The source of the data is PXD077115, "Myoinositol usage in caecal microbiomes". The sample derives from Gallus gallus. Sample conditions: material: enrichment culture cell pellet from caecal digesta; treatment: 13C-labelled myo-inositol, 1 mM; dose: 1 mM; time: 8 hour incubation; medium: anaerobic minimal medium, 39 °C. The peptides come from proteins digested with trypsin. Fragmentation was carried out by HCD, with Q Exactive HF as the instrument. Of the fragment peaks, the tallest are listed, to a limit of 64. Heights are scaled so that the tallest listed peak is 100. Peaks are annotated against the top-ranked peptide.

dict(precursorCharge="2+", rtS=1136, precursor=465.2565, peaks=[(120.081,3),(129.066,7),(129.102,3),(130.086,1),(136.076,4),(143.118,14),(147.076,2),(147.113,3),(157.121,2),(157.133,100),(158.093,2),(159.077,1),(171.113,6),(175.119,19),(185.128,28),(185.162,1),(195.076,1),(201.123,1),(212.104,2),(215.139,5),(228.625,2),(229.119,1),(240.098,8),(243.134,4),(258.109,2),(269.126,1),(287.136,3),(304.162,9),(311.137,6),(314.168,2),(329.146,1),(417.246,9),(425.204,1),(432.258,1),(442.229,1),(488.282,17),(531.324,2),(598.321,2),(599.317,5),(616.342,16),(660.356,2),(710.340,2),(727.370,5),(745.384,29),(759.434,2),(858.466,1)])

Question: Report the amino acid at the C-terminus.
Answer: R = arginine.

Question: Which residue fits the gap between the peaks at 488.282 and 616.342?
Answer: The gap is 128.060, which matches glutamine (Q), residue mass 128.059.

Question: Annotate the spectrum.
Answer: y1 +R = 175.119, y2 +E = 304.162, y3 +L = 417.246, y4 +A = 488.282, y5 +Q = 616.342, y6 +E = 745.384, y7 +L = 858.466, b2 +AL = 185.128, b3 +E = 314.168, b4 +Q = 442.229, y1-NH3 = 158.093, y2-NH3 = 287.136, y5-NH3 = 599.317, y6-H2O = 727.370, b4-NH3 = 425.204, a2 = 157.133, internal-LE-CO = 215.139, internal-EQ-H2O = 240.098, internal-LE = 243.134, internal-EQ = 258.109, internal-EQA-H2O = 311.137, internal-EQA = 329.146

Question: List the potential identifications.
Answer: ALEQALER
Assignment confidence: 99%

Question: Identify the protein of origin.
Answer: Aminopeptidase Ey (ANPEP, O57579), residues 939 to 946 (shared; other genes: 2).

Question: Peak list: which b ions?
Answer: b2, b3 and b4.

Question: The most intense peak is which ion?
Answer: That's a2 at m/z 157.133, in other words the first 2 residues (AL), charge 1+, minus CO.